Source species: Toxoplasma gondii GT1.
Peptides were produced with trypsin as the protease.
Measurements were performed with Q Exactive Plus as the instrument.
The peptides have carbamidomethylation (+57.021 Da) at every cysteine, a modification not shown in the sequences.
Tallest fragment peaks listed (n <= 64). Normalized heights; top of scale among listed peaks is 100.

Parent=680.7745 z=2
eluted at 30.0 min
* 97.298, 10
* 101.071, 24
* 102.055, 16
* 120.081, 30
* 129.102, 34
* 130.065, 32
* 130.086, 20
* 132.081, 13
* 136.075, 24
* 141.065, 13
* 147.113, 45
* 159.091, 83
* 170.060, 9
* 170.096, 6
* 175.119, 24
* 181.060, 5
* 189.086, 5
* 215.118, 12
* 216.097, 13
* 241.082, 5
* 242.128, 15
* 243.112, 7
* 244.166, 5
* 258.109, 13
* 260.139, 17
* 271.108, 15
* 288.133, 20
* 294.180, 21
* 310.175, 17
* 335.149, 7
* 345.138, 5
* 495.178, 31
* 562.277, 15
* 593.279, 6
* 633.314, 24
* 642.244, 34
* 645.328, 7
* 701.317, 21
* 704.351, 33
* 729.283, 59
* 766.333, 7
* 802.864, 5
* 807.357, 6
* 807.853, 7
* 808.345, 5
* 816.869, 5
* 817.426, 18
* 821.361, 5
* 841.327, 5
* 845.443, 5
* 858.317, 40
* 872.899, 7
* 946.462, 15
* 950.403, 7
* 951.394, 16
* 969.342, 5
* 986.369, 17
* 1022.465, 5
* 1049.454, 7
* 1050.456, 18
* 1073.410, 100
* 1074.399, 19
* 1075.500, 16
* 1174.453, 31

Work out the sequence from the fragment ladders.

The 2+ precursor ion, m/z 680.7745, has neutral mass 1359.534 Da.

Stepping through the y ions from the C-terminus, beginning from water plus a proton (19.018):
y1 175.119: +156.101 = R
y2 335.149: +160.030 = C(+57.02)
y3 495.178: +160.029 = C(+57.02)
y4 642.244: +147.066 = F
y5 729.283: +87.039 = S
y6 858.317: +129.034 = E
y7 986.369: +128.052 = Q
y8 1073.410: +87.041 = S
y9 1174.453: +101.043 = T
MH+ exceeds the last y ion by 186.09, corresponding to W

The peptide that matches is WTSQESFCCR, with a calculated mass of 1359.534 Da.

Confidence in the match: almost certain, 99%
Ion assignments: 101.071 = imm(Q) | 102.055 = imm(E) | 120.081 = imm(F) | 159.091 = imm(W) | 175.119 = y1 | 189.086 = internal TS | 216.097 = internal SQ | 258.109 = internal QE | 260.139 = a2 | 288.133 = b2 | 335.149 = y2 | 345.138 = internal SQE | 495.178 = y3 | 642.244 = y4 | 729.283 = y5 | 858.317 = y6 | 969.342 = y7-NH3 | 986.369 = y7 | 1073.410 = y8 | 1174.453 = y9
Probable second peptide in the scan: GTQEELAAMQQR, 2+, precursor 681.33. Ions: 562.277 = y4 | 633.314 = y5 | 704.351 = y6 | 817.426 = y7